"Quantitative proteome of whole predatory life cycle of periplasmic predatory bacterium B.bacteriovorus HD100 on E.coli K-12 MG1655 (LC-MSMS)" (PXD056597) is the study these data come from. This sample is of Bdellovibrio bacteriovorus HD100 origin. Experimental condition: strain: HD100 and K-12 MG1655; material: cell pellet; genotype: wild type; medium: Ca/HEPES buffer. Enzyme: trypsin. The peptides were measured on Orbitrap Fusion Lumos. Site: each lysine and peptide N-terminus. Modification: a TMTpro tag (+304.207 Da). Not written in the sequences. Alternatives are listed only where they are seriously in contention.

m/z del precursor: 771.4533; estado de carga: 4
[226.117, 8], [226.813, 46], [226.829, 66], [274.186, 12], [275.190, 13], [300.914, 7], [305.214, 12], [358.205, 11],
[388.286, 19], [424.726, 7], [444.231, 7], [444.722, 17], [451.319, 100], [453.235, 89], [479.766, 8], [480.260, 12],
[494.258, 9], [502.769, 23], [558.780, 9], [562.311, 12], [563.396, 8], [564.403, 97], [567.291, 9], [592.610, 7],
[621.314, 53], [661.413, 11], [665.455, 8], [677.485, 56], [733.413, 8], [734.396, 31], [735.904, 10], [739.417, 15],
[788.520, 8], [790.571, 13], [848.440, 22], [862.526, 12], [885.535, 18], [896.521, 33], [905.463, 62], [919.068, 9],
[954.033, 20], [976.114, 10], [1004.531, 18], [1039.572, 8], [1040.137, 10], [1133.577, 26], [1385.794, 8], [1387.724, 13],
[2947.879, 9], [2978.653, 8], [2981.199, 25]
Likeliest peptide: GSGDLNGVEIIKDGNNTLLLK - confident, 99%
Mods: only the fixed ones; Formula: C117[13C]21H235N29[15N]6O42; Error: -0.5 ppm; Share of listed intensity explained: 52%; Bonds covered: 15 of 20; Taxon: Bdellovibrio bacteriovorus; Order not shown by the fragments: G1-D4, G14-N15, N16-T17
Ion assignments:
- 451.319: y(1)
- 564.403: y(2)
- 677.485: y(3)
- 790.571: y(4)
- 862.526: y(10)(2+)
- 919.068: y(11)(2+)
- 1040.137: y(13)(2+)
- 621.314: b(4)
- 734.396: b(5)
- 848.440: b(6)
- 905.463: b(7)
- 1004.531: b(8)
- 1133.577: b(9)
- 896.521: b(12)(2+)
- 954.033: b(13)(2+)
- 1039.572: b(15)(2+)
- 788.520: internal-EIIK
- 305.214: intact tag